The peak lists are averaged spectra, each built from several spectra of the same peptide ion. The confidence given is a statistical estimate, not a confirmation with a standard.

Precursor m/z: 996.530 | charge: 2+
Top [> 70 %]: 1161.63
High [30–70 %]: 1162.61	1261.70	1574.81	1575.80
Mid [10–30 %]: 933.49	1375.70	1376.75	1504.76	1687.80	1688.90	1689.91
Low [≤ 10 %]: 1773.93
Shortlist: {"[iTRAQ8plex]-IAGADVPMPYAANLER": 0.90}
Bond coverage: 4 of 15; Protein: Pyruvate dehydrogenase E1 component subunit beta-1, mitochondrial (PDH2, Q38799); Residues: 327-342
Peak annotations:
y(10) 1161.63
y(10) iso1 1162.61
y(15) 1574.81
y(8) 933.49
y(12) 1375.70
y(12) iso1 1376.75

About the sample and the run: Material from Arabidopsis thaliana was analysed. Fragmentation was done with CID. Fragment tolerance: 0.5 m/z.